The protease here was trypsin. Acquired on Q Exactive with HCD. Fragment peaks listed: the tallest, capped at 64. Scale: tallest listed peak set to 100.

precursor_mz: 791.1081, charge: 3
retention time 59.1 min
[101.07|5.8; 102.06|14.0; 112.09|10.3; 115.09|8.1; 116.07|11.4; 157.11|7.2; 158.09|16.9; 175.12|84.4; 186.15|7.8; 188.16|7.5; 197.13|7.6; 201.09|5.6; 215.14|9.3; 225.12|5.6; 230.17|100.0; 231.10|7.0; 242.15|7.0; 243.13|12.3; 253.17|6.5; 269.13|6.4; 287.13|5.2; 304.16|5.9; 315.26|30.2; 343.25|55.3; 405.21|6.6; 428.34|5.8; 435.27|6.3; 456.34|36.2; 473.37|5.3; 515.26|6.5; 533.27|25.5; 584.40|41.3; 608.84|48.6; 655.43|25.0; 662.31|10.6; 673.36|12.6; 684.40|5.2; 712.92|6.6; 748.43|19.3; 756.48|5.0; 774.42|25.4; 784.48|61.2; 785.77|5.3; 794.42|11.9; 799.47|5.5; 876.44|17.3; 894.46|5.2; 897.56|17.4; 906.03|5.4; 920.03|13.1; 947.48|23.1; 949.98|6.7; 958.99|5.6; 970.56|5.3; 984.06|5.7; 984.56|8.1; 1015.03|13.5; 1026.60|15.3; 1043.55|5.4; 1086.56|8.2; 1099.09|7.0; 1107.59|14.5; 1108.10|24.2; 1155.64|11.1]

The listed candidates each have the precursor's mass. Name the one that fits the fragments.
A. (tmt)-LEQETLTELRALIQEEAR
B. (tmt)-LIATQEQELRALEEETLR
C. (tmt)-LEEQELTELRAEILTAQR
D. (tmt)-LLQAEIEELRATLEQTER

The peptide is (tmt)-LLQAEIEELRATLEQTER (D).

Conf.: almost certain
Annotation: Q immonium 101.07, E immonium 102.06, R-NH3 immonium 112.09, y(1)-H2O 157.11, y(1)-NH3 158.09, y(1) 175.12, internal TL-H2O 197.13, internal AE 201.09, internal TL 215.14, internal EI-H2O 225.12, whole tag 230.17, internal TE 231.10, internal LQ 242.15, internal EI 243.13, y(2)-NH3 287.13, y(2) 304.16, a(1) 315.26, b(1) 343.25, y(3) 405.21, a(2) 428.34, b(2) 456.34, y(4)-H2O 515.26, y(4) 533.27, b(3) 584.40, y(10)++ 608.84, b(4) 655.43, y(5) 662.31, y(11)++ 673.36, b(10)++ 712.92, b(11)++ 748.43, a(5) 756.48, b(5) 784.48, y(13)++ 794.42, y(7) 876.44, y(15)++ 894.46, b(6) 897.56, b(14)++ 920.03, y(8) 947.48, y(16)-NH3++ 949.98, b(15)++ 984.06, b(15)++ isotope 984.56, y(17)++ 1015.03, b(7) 1026.60, y(9)-NH3 1086.56, b(17)++ 1099.09, b(8) 1155.64